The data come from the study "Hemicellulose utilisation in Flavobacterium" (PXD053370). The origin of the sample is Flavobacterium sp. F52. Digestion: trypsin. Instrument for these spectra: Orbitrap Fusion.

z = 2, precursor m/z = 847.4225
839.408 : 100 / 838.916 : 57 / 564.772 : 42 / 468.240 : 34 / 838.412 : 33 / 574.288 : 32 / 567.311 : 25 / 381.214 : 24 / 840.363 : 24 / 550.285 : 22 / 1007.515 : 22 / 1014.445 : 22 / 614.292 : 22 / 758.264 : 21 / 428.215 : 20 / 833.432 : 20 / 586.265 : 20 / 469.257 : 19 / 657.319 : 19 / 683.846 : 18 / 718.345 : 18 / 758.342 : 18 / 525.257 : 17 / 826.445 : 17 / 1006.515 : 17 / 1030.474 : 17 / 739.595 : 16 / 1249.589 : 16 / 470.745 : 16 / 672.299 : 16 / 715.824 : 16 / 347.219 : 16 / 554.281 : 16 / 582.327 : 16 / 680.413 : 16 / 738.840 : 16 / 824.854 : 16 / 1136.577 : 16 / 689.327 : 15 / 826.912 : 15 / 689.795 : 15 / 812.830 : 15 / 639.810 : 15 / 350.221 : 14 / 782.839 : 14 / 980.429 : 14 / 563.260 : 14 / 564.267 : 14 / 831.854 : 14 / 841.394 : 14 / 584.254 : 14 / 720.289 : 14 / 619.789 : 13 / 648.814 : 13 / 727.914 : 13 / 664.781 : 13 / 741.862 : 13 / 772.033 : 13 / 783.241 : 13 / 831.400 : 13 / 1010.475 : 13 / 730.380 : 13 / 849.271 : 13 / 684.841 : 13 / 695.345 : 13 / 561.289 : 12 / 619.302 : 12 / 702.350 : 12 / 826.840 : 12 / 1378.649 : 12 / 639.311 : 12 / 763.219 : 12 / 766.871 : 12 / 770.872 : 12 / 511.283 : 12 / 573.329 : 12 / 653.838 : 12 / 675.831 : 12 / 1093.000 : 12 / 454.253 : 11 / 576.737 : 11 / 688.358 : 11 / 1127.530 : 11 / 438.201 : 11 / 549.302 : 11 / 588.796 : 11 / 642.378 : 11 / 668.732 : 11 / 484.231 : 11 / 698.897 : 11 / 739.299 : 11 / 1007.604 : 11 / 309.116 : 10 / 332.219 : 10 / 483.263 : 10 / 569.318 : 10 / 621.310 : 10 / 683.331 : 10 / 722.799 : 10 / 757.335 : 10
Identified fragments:
* 381.21 = y(3)
* 428.22 = b(4)-NH3
* 468.24 = y(4)
* 549.30 = y(5)-H2O
* 550.29 = y(5)-NH3
* 564.27 = b(10)²⁺
* 567.31 = y(5)
* 574.29 = b(5)
* 648.81 = b(12)-NH3²⁺
* 657.32 = b(12)²⁺
* 689.33 = y(12)²⁺
* 838.41 = prec-H2O²⁺
* 838.92 = prec-NH3²⁺
* 1006.52 = y(9)
* 1014.45 = b(9)
* 1127.53 = b(10)
* 1249.59 = y(11)
Suggested sequence: KTSQENPNDIVSAYK [very high, 99%]
PTMs: none
Elemental formula: C72H116N20O27
Theoretical neutral mass: 1692.8319 Da
Precursor error: -0.8 ppm
Backbone bonds with an ion: 8 of 14
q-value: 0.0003
Neutral mass: 1692.830 Da
Residues whose order the peaks leave open: K1-S3, P7-D9, A13-K15